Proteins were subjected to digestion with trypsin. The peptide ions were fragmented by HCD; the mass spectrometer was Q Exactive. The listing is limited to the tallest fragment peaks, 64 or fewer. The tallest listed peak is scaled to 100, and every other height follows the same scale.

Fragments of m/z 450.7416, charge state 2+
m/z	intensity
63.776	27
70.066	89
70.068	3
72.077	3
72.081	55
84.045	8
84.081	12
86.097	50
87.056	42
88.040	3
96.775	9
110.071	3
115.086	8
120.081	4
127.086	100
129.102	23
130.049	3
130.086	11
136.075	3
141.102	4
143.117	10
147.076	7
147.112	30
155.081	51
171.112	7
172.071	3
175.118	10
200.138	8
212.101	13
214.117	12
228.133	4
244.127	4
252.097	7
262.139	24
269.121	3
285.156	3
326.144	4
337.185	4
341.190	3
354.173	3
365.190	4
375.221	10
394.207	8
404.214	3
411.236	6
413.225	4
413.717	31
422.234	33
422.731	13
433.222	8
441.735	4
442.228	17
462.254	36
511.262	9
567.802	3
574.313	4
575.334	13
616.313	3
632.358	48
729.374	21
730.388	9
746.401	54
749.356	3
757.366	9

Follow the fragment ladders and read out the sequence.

At charge 2+, a precursor m/z of 450.7416 gives a neutral mass of 899.469 Da.

y-ion ladder, read starting at the C-terminus, from H2O plus a proton (19.018):
y1 147.112: +128.094 = K
y2 262.139: +115.027 = D
y3 375.221: +113.082 = L/I
y4 462.254: +87.033 = S
y5 575.334: +113.080 = L/I
y6 632.358: +57.024 = G
y7 746.401: +114.043 = N
Remainder from the last y ion to MH+: 154.07 = tentatively G + P, order unknown

Series: b; read from: N-terminus; start: a proton (1.007):
b2 155.081: +154.074 = tentatively G + P, order unknown
b3 269.121: +114.040 = N
b4 326.144: +57.023 = G

Partial sequence: <gap 154.074>NGLSLDK. L = Leu or Ile.

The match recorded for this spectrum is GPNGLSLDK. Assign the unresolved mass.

Gap 154.074 -> GP (154.074)
The peptide's calculated mass is 899.471 Da.

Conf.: secure
Ions assigned: immonium P 70.066; immonium K-NH3 84.081; immonium L/I 86.097; immonium N 87.056; immonium D 88.040; a2 127.086; y1-H2O 129.102; y1-NH3 130.086; GL-CO internal 143.117; y1 147.112; b2 155.081; GL internal 171.112; NG internal 172.071; PN internal 212.101; y2-H2O 244.127; b3-NH3 252.097; y2 262.139; b3 269.121; NGL internal 285.156; b4 326.144; y7-NH3(2+) 365.190; y3 375.221; y8-H2O(2+) 413.225; y8-NH3(2+) 413.717; y8(2+) 422.234; p-H2O(2+) 441.735; p-NH3(2+) 442.228; y4 462.254; y5 575.334; y6 632.358; y7-NH3 729.374; y7 746.401